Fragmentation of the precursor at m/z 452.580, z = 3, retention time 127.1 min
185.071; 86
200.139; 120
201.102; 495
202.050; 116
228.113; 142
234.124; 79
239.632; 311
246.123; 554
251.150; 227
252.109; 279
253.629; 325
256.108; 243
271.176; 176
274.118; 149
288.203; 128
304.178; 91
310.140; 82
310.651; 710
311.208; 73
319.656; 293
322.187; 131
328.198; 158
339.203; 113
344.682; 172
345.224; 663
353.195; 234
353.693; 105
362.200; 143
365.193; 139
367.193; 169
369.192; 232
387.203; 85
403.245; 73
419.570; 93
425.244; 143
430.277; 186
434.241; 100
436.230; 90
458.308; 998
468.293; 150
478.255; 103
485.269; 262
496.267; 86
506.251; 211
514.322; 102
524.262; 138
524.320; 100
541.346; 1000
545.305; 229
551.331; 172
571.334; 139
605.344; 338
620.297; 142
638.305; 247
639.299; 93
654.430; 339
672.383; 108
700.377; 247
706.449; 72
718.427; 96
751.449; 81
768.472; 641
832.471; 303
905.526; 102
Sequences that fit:
#1 W(+15.99)AIHNIM(+15.99)LGLR	0.75
Peak annotations:
185.071; 86 n/a
200.139; 120 n/a
201.102; 495 n/a
202.050; 116 n/a
228.113; 142 n/a
234.124; 79 n/a
239.632; 311 n/a
246.123; 554 a2
251.150; 227 int(IH)
252.109; 279 int(HN)
253.629; 325 b4-H2O^2+
256.108; 243 b2-H2O
271.176; 176 y2-NH3
274.118; 149 b2
288.203; 128 y2
304.178; 91 n/a
310.140; 82 n/a
310.651; 710 b5-H2O^2+
311.208; 73 n/a
319.656; 293 b5^2+
322.187; 131 int(AIH)
328.198; 158 y3-NH3
339.203; 113 n/a
344.682; 172 n/a
345.224; 663 y3
353.195; 234 n/a
353.693; 105 n/a
362.200; 143 n/a
365.193; 139 int(IHN)
367.193; 169 b6-H2O^2+
369.192; 232 b3-H2O
387.203; 85 b3
403.245; 73 n/a
419.570; 93 n/a
425.244; 143 n/a
430.277; 186 n/a
434.241; 100 n/a
436.230; 90 int(AIHN)
458.308; 998 y4
468.293; 150 n/a
478.255; 103 n/a
485.269; 262 y8^2+
496.267; 86 a4
506.251; 211 n/a
514.322; 102 n/a
524.262; 138 b4
524.320; 100 n/a
541.346; 1000 y5-CH4SO
545.305; 229 n/a
551.331; 172 n/a
571.334; 139 n/a
605.344; 338 y5
620.297; 142 b5-H2O
638.305; 247 b5
639.299; 93 n/a
654.430; 339 y6-CH4SO
672.383; 108 n/a
700.377; 247 n/a
706.449; 72 n/a
718.427; 96 y6
751.449; 81 n/a
768.472; 641 y7-CH4SO
832.471; 303 y7
905.526; 102 y8-CH4SO

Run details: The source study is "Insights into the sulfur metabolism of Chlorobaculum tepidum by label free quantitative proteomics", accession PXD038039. The sample analysed here came from Chlorobaculum tepidum TLS. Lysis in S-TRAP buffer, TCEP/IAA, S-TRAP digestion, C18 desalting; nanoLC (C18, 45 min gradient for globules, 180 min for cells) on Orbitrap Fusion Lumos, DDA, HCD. Sample conditions: material: whole cell lysate; time: 40 hours post incubation. The proteins had been digested by trypsin. Precursors were fragmented using HCD.